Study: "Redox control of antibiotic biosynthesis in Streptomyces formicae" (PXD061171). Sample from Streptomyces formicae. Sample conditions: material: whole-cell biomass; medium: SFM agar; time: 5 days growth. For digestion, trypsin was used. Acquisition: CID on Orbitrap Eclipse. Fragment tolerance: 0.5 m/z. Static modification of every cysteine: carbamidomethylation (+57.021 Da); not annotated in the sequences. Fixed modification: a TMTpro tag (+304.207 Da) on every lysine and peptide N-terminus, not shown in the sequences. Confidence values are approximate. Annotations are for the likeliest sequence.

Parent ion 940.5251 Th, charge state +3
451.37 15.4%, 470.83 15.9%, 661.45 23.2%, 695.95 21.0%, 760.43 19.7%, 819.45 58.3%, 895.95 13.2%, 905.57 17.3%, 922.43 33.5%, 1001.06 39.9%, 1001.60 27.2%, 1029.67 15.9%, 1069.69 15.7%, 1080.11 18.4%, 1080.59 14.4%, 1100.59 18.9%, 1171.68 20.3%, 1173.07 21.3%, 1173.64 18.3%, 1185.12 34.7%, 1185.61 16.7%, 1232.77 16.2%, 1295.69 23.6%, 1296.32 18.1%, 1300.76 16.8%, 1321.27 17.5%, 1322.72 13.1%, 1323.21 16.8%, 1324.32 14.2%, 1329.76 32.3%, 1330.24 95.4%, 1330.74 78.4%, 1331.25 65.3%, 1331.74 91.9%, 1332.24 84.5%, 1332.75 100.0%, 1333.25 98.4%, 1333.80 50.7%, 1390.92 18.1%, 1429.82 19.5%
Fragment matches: y1 at 451.37; y3^2 at 470.83; y4 at 1069.69; y5 at 1232.77; y6 at 1333.80; y7 at 1390.92; y7^2 at 695.95; y8^2 at 760.43; y11^2 at 895.95; y13^2 at 1001.06; y15^2 at 1080.11; y17^2 at 1173.07; b4 at 661.45; b6 at 819.45; b8 at 1029.67; b9 at 1100.59; b10 at 1171.68; b11 at 1300.76; b12 at 1429.82; b18^2 at 1185.12
Sequence: GIGEGTPLAAEEGTYEGKK (very strong, 99%)
Calculated monoisotopic mass: 2818.5534 Da | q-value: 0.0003 | Protein match: Zinc-finger domain-containing protein (KY5_4052, A0A291QB94) | Protein positions: 281-299 | Measured neutral mass: 2818.553 Da